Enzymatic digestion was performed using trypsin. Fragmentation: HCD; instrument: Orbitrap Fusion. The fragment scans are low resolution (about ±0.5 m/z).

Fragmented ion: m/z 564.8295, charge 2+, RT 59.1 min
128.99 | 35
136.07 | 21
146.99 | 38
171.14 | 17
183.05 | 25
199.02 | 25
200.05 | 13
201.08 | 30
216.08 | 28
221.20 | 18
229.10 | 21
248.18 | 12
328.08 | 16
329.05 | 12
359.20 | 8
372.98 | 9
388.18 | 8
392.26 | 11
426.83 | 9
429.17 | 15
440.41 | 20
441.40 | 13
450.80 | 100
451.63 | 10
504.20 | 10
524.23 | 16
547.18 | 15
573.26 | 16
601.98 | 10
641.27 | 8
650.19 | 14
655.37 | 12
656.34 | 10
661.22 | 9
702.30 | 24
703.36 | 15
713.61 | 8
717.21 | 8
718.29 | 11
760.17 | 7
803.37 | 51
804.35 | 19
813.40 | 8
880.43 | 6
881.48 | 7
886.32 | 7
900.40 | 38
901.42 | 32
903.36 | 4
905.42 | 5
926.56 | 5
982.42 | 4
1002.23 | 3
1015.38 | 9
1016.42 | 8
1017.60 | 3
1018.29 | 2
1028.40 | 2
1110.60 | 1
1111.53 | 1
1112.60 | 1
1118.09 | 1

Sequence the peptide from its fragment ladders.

The precursor's neutral mass is 1127.644 Da, given m/z 564.8295 and charge 2+.

y-ion series, C-terminus onward, starting at 19.018 (water plus a proton):
y1 146.99: +127.97 = K/Q
y3 359.20: +212.21 = possibly D + P, or L/I + V
y5 573.26: +214.06 = possibly D + V, or L/I + T
y6 702.30: +129.04 = E
y7 803.37: +101.07 = T
y8 900.40: +97.03 = P
y9 1015.38: +114.98 = D
Last y -> MH+ (whole peptide): 113.27 = L/I

Stepping through the b ions from the N-terminus, beginning from a proton (1.007):
b2 229.10: +228.09 = possibly D + L/I, or E + V, or M + P, or N + N
b(n) 982.42: +753.32 = an unread stretch
Difference between MH+ less water and the last b ion: 128.22 = K/Q

So far the sequence reads LDPTE(214.06 Da)(212.21 Da)(K/Q), with masses in place of the unread parts. Each L may be isoleucine.

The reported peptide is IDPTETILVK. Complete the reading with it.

TI weighs 214.132, for the gap of 214.06.
LV weighs 212.152, for the gap of 212.21.
The peptide's calculated mass is 1127.644 Da.

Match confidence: very strong
Fragment ions:
128.99 y1-H2O
146.99 y1
201.08 a2
229.10 b2
359.20 y3
450.80 y8 2+
573.26 y5
702.30 y6
803.37 y7
804.35 y7 isotope
900.40 y8
982.42 b9
1015.38 y9